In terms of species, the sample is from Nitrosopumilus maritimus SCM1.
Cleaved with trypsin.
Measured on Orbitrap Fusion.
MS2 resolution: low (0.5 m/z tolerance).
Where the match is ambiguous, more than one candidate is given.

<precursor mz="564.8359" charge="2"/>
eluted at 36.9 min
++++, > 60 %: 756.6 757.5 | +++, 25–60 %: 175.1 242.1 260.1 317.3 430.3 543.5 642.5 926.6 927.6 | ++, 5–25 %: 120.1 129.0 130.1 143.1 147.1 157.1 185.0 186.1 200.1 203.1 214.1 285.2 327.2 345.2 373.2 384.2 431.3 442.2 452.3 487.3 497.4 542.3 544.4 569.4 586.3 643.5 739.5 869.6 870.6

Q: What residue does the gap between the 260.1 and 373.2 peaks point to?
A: That is a gap of 113.1, so it matches leucine or isoleucine (L/I) (residue mass 113.1).

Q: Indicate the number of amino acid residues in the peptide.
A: Peptide length = 11 residues.

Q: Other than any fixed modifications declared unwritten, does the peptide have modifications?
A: The answer is no.

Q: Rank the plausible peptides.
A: DSGLNVIIGLK 99%

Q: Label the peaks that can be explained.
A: 130.1 -> y1-NH3, 147.1 -> y1, 175.1 -> a2, 185.0 -> b2-H2O, 203.1 -> b2, 242.1 -> b3-H2O, 260.1 -> b3, 317.3 -> y3, 345.2 -> a4, 373.2 -> b4, 430.3 -> y4, 431.3 -> y4 iso1, 487.3 -> b5, 543.5 -> y5, 544.4 -> y5 iso1, 569.4 -> b6-NH3, 586.3 -> b6, 642.5 -> y6, 643.5 -> y6 iso1, 739.5 -> y7-NH3, 756.6 -> y7, 869.6 -> y8, 870.6 -> y8 iso1, 926.6 -> y9

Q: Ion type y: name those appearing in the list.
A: y1, y3, y4, y5, y6, y7, y8 and y9.